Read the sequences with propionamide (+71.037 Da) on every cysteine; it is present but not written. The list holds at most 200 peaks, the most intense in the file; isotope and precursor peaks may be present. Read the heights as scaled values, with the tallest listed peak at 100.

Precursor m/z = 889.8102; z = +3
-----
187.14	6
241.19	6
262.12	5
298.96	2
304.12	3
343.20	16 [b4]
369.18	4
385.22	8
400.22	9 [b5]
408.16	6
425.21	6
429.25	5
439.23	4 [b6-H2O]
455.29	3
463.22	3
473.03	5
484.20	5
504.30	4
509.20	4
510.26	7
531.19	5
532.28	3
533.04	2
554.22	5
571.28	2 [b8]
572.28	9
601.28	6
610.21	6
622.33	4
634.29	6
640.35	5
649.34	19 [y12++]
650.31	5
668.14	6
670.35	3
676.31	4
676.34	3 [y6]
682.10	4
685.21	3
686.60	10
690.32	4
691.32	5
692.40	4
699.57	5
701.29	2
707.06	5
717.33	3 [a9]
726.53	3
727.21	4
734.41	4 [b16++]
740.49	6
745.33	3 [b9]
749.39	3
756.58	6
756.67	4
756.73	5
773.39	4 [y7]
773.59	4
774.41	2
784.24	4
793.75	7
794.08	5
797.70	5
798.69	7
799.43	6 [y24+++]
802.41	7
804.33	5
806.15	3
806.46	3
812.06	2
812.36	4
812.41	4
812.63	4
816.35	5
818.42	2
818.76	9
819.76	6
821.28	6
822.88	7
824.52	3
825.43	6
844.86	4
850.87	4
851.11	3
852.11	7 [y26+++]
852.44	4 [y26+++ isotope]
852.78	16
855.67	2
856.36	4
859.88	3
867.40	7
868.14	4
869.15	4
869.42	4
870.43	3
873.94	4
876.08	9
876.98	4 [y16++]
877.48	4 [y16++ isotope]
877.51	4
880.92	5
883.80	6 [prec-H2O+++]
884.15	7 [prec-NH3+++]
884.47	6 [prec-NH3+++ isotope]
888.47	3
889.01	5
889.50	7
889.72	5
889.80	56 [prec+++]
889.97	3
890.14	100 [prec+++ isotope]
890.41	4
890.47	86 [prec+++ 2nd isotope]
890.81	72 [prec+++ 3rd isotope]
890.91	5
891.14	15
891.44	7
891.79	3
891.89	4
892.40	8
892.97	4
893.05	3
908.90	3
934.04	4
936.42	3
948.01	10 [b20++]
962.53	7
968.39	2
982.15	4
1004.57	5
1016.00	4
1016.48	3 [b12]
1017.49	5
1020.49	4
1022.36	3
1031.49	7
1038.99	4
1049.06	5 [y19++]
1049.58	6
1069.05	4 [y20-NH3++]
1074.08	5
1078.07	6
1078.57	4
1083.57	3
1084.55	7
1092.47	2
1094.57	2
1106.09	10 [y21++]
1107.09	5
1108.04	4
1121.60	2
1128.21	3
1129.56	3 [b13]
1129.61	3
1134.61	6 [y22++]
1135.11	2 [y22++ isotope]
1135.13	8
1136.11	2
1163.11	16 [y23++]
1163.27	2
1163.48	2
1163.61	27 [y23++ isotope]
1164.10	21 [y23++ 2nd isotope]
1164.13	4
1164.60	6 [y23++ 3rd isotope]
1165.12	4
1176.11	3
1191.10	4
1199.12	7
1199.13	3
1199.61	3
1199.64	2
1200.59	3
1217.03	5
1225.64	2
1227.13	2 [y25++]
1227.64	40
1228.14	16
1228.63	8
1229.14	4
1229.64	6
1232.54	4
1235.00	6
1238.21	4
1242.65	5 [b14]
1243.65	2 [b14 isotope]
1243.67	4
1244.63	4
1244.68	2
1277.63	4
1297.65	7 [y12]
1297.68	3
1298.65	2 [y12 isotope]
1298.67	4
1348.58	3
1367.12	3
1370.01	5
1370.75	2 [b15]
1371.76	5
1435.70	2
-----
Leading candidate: LTGAGGGGCGITLLKPGLEQPEVEATK
Confidence: probable, 90%
Mods: only the fixed ones
Share of listed intensity explained: 42%
Protein: Mevalonate kinase (MVK, Q03426)
Taxon: Homo sapiens

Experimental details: Material from Homo sapiens was analysed. The sample: material: cerebral cortex; clinical group: chronic traumatic encephalopathy; extract: sarkosyl-insoluble fraction. Proteolysis was carried out with trypsin. Run on timsTOF Pro.